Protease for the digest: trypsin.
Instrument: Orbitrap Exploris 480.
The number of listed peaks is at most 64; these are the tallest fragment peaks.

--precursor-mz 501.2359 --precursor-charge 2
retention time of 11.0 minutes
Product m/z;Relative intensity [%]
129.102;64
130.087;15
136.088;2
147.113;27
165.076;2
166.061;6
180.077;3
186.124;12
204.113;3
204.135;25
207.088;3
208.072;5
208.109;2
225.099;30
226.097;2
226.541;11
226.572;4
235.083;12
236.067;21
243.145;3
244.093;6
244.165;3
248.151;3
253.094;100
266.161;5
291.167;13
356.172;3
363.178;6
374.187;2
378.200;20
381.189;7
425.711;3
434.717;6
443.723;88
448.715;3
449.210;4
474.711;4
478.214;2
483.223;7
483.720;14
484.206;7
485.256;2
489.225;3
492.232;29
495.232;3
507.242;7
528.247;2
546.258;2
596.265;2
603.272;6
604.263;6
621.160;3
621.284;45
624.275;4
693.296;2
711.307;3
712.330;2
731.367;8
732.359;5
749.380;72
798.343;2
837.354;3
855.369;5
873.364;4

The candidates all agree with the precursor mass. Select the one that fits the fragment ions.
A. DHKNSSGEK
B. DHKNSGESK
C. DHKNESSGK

Option C.

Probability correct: 99%
Assignments: 129.102 y(1)-H2O, 130.087 y(1)-NH3, 147.113 y(1), 186.124 y(2)-H2O, 204.135 y(2), 225.099 a(2), 235.083 b(2)-H2O, 243.145 internal-KN, 244.093 internal-NE, 253.094 b(2), 266.161 internal-HK, 291.167 y(3), 363.178 b(3)-H2O, 378.200 y(4), 381.189 b(3), 434.717 y(8)-H2O^2, 443.723 y(8)^2, 492.232 precursor-H2O^2, 495.232 b(4), 507.242 y(5), 603.272 y(6)-H2O, 604.263 y(6)-NH3, 621.284 y(6), 624.275 b(5), 693.296 b(6)-H2O, 711.307 b(6), 731.367 y(7)-H2O, 732.359 y(7)-NH3, 749.380 y(7), 798.343 b(7), 837.354 b(8)-H2O, 855.369 b(8)